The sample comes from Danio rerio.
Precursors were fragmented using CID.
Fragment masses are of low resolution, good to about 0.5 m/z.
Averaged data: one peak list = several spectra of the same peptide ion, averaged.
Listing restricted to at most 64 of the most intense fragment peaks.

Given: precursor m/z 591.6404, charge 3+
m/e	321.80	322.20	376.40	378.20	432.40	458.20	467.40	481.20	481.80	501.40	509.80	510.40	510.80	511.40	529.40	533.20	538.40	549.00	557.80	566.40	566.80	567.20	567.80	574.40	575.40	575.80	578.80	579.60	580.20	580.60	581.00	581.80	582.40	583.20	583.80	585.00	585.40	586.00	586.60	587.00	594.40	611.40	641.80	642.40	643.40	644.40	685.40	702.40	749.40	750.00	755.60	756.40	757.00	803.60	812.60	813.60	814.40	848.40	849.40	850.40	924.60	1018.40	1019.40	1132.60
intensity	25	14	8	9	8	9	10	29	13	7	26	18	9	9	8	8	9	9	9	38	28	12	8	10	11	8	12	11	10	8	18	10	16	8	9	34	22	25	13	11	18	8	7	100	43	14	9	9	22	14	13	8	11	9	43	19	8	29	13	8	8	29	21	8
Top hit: FEVGDGENLGLPLGVEK
How sure: near certain
Explained intensity: 48%; Order not shown by the fragments: F1-V3, G4-G6, E7-N8, P12-L13, G14-K17
Fragment assignments:
- y6++, 321.80
- b3, 376.40
- y4, 432.40
- b9++, 481.20
- b10++, 509.80
- b11++, 566.40
- y11-H2O++, 575.80
- y11++, 585.00
- y6, 642.40
- y6 iso1, 643.40
- b15++ or y15++, 749.40
- y7, 755.60
- y8, 812.60
- b8, 848.40
- b8 iso1, 849.40
- b10, 1018.40
- b10 iso1, 1019.40